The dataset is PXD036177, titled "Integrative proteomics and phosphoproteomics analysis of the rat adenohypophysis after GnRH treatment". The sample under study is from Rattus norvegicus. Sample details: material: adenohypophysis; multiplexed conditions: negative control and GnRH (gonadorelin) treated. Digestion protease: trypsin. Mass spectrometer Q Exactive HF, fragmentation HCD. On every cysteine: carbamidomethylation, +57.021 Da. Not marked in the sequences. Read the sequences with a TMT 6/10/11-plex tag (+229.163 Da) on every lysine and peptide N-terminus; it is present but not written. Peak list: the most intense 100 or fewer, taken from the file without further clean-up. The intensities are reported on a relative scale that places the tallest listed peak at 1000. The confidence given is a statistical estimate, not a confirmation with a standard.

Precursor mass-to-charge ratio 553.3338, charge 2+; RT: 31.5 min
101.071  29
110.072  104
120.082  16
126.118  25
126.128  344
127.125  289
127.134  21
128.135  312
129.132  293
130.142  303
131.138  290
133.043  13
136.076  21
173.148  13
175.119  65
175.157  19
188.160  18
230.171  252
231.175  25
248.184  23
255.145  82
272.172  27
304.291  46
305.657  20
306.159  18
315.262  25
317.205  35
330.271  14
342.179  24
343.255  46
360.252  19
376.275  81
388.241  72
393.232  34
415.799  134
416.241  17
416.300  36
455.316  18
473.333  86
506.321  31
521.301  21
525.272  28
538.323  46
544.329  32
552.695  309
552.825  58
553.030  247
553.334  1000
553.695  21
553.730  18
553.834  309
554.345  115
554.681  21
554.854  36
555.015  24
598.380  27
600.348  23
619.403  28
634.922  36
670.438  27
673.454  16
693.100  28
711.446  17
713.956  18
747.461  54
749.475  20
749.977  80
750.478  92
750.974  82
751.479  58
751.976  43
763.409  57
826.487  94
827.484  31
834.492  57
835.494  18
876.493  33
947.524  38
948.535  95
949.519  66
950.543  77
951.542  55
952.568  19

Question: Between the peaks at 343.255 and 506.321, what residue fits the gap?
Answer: Taking the difference yields 163.066, in agreement with tyrosine (Y), residue mass 163.063.

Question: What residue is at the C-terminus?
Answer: Arginine, i.e. R.

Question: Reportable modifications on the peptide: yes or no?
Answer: Negative.

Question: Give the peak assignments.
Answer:
mz,ion
175.119,y1
272.172,y2
600.348,y5
763.409,y6
343.255,b1
506.321,b2
619.403,b3
747.461,b4
834.492,b5
255.145,y2-NH3
342.179,y3-NH3
315.262,a1
544.329,parent-H2O(2+)
553.334,parent(2+)
101.071,imm Q
136.076,imm Y
230.171,cleaved tag
126.118,reporter ion
126.128,reporter ion
127.125,reporter ion
127.134,reporter ion
128.135,reporter ion
129.132,reporter ion
130.142,reporter ion
131.138,reporter ion
231.175,cleaved tag iso1
553.834,parent(2+) iso1
835.494,b5 iso1

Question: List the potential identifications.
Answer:
  LYLQSPR, very high